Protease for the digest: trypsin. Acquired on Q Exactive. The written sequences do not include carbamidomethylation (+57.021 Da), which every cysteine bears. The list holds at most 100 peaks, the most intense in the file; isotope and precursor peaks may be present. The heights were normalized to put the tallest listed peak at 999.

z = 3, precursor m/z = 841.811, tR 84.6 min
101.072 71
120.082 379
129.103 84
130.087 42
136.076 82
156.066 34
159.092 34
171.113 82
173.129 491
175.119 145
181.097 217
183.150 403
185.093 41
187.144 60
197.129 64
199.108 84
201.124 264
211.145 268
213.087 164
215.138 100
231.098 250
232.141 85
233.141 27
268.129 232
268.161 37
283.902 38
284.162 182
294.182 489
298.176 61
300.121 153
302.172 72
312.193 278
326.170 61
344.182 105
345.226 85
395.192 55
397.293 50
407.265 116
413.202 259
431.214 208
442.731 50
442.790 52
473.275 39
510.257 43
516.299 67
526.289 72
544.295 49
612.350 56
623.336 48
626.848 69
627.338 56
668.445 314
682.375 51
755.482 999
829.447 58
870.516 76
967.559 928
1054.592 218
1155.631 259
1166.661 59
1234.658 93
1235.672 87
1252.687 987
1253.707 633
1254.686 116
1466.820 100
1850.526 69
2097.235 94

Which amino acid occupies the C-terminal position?
Arginine, written R.

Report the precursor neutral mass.
It comes to 2522.411 Da, via (m/z − 1.00728) × 3.

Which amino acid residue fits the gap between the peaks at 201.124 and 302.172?
A gap of 101.048 fits threonine (T), residue mass 101.048.

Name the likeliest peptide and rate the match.
* SLTEIVGFPITLPTSPDSPLIIGR (confident)

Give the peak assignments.
imm. F at 120.082 | internal-IG at 171.113 | a2+ at 173.129 | y1+ at 175.119 | internal-PT-H2O at 181.097 | internal-PI-CO at 183.150 | internal-SP at 185.093 | internal-LT-CO at 187.144 | internal-LT-H2O at 197.129 | internal-PT at 199.108 | b2+ at 201.124 | internal-PI at 211.145 | internal-PD at 213.087 | internal-LT at 215.138 | internal-TE at 231.098 | y2+ at 232.141 | b3-H2O+ at 284.162 | internal-PIT-H2O at 294.182 | internal-SPL at 298.176 | internal-SPD at 300.121 | b3+ at 302.172 | internal-PIT at 312.193 | internal-LTE-H2O at 326.170 | internal-LTE at 344.182 | y3+ at 345.226 | b4-H2O+ at 413.202 | b4+ at 431.214 | internal-PDSPL at 510.257 | b5-H2O+ at 526.289 | b5+ at 544.295 | y12++ at 626.848 | y6+ at 668.445 | b7-H2O+ at 682.375 | y7+ at 755.482 | b8-H2O+ at 829.447 | y8+ at 870.516 | y9+ at 967.559 | y10+ at 1054.592 | y11+ at 1155.631 | y12+ at 1252.687 | b12-H2O+ at 1253.707 | y14+ at 1466.820

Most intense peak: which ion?
The ion y7+ accounts for m/z 755.482: the last 7 residues (SPLIIGR), charge 1+.

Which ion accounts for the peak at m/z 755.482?
At m/z 755.482 the ion is y7+, which denotes the last 7 residues (SPLIIGR), charge 1+.

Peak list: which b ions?
b2, b3, b4 and b5.